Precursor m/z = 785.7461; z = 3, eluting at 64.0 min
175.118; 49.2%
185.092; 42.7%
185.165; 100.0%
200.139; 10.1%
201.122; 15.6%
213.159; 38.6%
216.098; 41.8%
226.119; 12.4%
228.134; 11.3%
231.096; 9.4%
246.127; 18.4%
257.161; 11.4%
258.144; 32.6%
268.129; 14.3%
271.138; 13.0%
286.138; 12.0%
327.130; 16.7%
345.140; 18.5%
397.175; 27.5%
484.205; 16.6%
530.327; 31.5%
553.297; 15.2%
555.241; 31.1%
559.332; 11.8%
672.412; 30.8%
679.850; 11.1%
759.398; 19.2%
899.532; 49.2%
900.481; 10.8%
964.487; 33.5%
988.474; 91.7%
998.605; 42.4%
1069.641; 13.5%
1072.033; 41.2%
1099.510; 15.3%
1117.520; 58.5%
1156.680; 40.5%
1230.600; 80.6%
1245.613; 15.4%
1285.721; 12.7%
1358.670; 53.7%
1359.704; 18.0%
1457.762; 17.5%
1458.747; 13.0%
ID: VLSQEAGNVVKLEGGDNDLLER
Match probability: 0.90
Modified residues: none | Calculated monoisotopic mass: 2354.2078 Da | Precursor mass error: +3.7 ppm | Cleavages seen: 10 of 21 | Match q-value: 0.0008 | Protein: Adenylosuccinate lyase (DPMN_026088, A0A9D4LRW3) | Protein positions: 445-466 | Protein's organism: Dreissena polymorpha | Measured neutral mass: 2354.216 Da | Order not fixed by the main ion series: V1-L2, S3-Q4, E5-V9, G14-D16, N17-D18, L19-E21
Annotation:
175.118; 49.2% y1+
185.092; 42.7% unknown
185.165; 100.0% a2+
200.139; 10.1% unknown
201.122; 15.6% int LS
213.159; 38.6% b2+
216.098; 41.8% int SQ
226.119; 12.4% unknown
228.134; 11.3% unknown
231.096; 9.4% unknown
246.127; 18.4% unknown
257.161; 11.4% unknown
258.144; 32.6% unknown
268.129; 14.3% unknown
271.138; 13.0% int GNV
286.138; 12.0% unknown
327.130; 16.7% int SQE-H2O
345.140; 18.5% int SQE
397.175; 27.5% unknown
484.205; 16.6% unknown
530.327; 31.5% y4+
553.297; 15.2% unknown
555.241; 31.1% unknown
559.332; 11.8% unknown
672.412; 30.8% unknown
679.850; 11.1% y12++
759.398; 19.2% y6+
899.532; 49.2% unknown
900.481; 10.8% unknown
964.487; 33.5% y18++
988.474; 91.7% y9+
998.605; 42.4% unknown
1069.641; 13.5% unknown
1072.033; 41.2% y20++
1099.510; 15.3% y10-H2O+
1117.520; 58.5% y10+
1156.680; 40.5% unknown
1230.600; 80.6% y11+
1245.613; 15.4% unknown
1285.721; 12.7% unknown
1358.670; 53.7% y12+
1359.704; 18.0% unknown
1457.762; 17.5% y13+
1458.747; 13.0% unknown

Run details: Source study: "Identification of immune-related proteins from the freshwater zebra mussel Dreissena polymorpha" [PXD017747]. Sample source (organism): Dreissena polymorpha. Proteolysis: trypsin. MS/MS acquired on Q Exactive HF.